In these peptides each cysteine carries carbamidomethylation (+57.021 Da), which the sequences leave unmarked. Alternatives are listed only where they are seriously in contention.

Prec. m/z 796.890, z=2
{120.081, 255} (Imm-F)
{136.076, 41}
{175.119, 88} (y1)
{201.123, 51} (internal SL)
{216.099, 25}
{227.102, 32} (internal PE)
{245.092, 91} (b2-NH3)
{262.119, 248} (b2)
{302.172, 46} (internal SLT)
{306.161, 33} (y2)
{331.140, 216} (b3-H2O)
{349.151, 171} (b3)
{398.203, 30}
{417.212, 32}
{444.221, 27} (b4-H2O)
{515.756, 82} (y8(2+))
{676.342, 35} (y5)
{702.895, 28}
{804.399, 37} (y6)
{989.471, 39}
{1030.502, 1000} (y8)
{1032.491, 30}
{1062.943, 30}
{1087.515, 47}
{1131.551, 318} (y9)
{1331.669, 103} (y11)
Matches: {"FNSLTPEQQEIMR": "99%"}
PTMs: none; Calculated mass: 1591.7664 Da; Intensity explained: 90%; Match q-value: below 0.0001; Protein: TRAP dicarboxylate transporter, DctP subunit (Pden_3480, A1B7Q6); Species: Paracoccus denitrificans; Order not shown by the fragments: F1-N2, P6-E7, Q9-I11

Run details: The sample analysed here came from Paracoccus denitrificans PD1222. Enzymatic digestion was performed using trypsin. Source instrument: Q Exactive.